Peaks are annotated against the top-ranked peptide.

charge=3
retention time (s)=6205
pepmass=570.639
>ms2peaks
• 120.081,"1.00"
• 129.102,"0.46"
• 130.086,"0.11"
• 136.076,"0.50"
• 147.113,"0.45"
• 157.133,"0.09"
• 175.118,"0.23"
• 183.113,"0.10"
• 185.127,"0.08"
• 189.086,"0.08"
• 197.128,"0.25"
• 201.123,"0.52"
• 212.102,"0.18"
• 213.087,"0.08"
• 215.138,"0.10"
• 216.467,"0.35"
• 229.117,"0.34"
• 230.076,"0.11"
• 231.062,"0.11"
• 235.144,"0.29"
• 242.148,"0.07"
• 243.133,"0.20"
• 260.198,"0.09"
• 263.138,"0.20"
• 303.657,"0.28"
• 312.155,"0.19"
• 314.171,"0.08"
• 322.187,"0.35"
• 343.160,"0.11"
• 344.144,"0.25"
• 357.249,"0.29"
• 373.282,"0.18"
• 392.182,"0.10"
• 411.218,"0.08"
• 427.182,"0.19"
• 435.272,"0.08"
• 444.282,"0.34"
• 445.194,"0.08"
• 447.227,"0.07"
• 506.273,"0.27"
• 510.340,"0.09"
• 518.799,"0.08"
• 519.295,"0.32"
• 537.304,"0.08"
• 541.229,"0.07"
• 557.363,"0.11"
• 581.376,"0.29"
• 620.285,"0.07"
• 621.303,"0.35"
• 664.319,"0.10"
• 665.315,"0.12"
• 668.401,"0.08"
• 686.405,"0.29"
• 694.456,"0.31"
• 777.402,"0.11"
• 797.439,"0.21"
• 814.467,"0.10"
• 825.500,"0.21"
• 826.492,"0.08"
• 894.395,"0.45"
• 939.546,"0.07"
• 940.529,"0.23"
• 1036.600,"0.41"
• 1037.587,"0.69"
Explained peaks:
147.11 → y_1
260.20 → y_2
357.25 → y_3
444.28 → y_4
557.36 → y_5
686.41 → y_6
814.47 → y_7
263.14 → b_2
541.23 → b_4
129.10 → y_1-H2O
130.09 → y_1-NH3
668.40 → y_6-H2O
797.44 → y_7-NH3
235.14 → a_2
392.18 → int YDL
136.08 → imm Y
Match: YVYDLEIQELSPLK
Confidence: very high
Measured neutral mass: 1708.895 Da | Residues the ladder does not order: Y1-V2, Y3-D4, L5-I7
Likely interfering peptide: INDLTDPNMLAHLLK (3+), giving b_3 343.16, y_3 373.28, y_4 510.34, y_5 581.38, y_6 694.46, y_7 825.50, y_8 939.55, y_9 1036.60

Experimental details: Species: Streptococcus mutans serotype C. Conditions of this sample: material: cytoplasmic membrane; medium: Terleckyj defined medium; genotype: wild type. The protease used was trypsin. The mass spectrometer was Q Exactive HF.